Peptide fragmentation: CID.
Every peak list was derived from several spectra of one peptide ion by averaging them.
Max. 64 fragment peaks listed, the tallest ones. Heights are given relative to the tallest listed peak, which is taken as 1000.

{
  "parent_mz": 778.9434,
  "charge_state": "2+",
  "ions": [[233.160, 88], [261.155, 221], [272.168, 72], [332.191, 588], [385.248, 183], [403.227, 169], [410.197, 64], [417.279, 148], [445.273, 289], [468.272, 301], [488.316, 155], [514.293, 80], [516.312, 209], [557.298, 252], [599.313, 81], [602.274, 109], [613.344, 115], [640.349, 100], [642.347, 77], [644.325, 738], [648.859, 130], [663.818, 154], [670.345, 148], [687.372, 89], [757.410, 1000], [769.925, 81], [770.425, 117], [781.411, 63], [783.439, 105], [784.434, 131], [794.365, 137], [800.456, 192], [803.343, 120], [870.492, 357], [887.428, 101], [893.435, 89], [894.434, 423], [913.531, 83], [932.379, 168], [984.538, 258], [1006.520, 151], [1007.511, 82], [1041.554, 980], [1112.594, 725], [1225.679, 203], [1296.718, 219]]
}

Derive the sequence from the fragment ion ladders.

Precursor at m/z 778.9434 and 2+, hence neutral mass 1555.872 Da.

We read the y series from the C-terminus, starting from water plus a proton (19.018):
y2 272.168: +253.150 = possibly P + R
y3 385.248: +113.080 = L/I
y5 557.298: +172.050 = possibly D + G
y6 644.325: +87.027 = S
y7 757.410: +113.085 = L/I
y8 870.492: +113.082 = L/I
y9 984.538: +114.046 = N
y10 1041.554: +57.016 = G
y11 1112.594: +71.040 = A
y12 1225.679: +113.085 = L/I
y13 1296.718: +71.039 = A
MH+ minus the last y ion: 260.16 = possibly F + L/I

b ladder from the N-terminus, baseline proton = 1.007:
b2 261.155: +260.148 = possibly F + L/I
b3 332.191: +71.036 = A
b4 445.273: +113.082 = L/I
b5 516.312: +71.039 = A
b7 687.372: +171.060 = possibly G + N
b8 800.456: +113.084 = L/I
b9 913.531: +113.075 = L/I

Combined: [260.148 Da]ALAGNLLS[172.050 Da]L[253.150 Da]. These steps give only the mass of each gap. Each L may be isoleucine.

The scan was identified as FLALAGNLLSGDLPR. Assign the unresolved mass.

- FL: calculated 260.152, observed 260.148
- GD: calculated 172.048, observed 172.050
- PR: calculated 253.154, observed 253.150
Peptide mass: 1555.872 Da (calculated).

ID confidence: almost certain
Fragment assignments: 272.17 [y(2)]; 385.25 [y(3)]; 557.30 [y(5)]; 644.33 [y(6)]; 757.41 [y(7)]; 870.49 [y(8)]; 984.54 [y(9)]; 1041.55 [y(10)]; 1112.59 [y(11)]; 1225.68 [y(12)]; 613.34 [y(12)^2]; 1296.72 [y(13)]; 648.86 [y(13)^2]; 261.16 [b(2)]; 332.19 [b(3)]; 445.27 [b(4)]; 516.31 [b(5)]; 687.37 [b(7)]; 800.46 [b(8)]; 913.53 [b(9)]; 640.35 [y(13)-NH3^2]; 670.35 [b(7)-NH3]; 783.44 [b(8)-NH3]; 233.16 [a(2)]; 417.28 [a(4)]; 488.32 [a(5)]; 769.93 [parent-H2O^2]; 770.43 [parent-NH3^2]